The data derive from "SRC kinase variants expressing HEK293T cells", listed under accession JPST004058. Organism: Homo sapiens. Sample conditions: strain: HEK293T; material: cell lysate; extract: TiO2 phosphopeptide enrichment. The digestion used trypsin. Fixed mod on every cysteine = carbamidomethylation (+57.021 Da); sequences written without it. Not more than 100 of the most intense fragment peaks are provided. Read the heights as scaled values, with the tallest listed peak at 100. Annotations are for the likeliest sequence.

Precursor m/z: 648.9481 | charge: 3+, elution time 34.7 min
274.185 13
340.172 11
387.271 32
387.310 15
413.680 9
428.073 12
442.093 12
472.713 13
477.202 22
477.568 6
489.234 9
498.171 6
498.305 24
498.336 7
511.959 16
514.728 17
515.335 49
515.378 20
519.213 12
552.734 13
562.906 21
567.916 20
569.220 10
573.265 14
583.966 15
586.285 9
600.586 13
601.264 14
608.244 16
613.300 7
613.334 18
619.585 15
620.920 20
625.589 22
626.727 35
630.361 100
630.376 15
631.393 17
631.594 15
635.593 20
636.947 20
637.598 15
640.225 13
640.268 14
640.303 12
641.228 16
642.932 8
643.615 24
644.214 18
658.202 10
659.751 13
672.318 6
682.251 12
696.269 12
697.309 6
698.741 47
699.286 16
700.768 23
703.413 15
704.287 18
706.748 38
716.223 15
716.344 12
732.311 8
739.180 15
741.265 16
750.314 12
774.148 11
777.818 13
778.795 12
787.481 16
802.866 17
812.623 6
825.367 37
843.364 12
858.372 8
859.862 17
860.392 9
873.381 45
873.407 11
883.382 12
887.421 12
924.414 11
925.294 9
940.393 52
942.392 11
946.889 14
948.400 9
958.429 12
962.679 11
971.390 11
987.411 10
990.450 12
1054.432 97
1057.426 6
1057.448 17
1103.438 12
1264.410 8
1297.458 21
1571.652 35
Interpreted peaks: 274.185 is y2 | 387.271 is y3 | 515.335 is y4 | 630.361 is y5 | 873.381 is y6 | 987.411 is y7 | 1571.652 is y12 | 859.862 is y13++ | 843.364 is b7 | 498.305 is y4-NH3 | 613.334 is y5-NH3 | 704.287 is y11-NH3++ | 777.818 is y12-NH3++ | 697.309 is b6-H2O | 825.367 is b7-H2O | 413.680 is b7-NH3++ | 940.393 is b8-H2O | 1054.432 is b9-H2O | 1297.458 is b10-H2O | 706.748 is b11-H2O++ | 642.932 is precursor-H2O+++
Peptide call: EPFFHGQDNY[Phospho]DQLVR [almost certain, 99%]
Elemental formula: C84H118N23O29P
Calculated monoisotopic mass: 1943.8203 Da
Mass error: +1.1 ppm
Matched intensity: 37%
Backbone bonds with an ion: 9 of 14
Source protein: Casein kinase II subunit alpha' (CSNK2A2, P19784)
Organism: Homo sapiens
Precursor neutral mass: 1943.822 Da
Stretches of unproven order: E1-P2, F4-Q7, V14-R15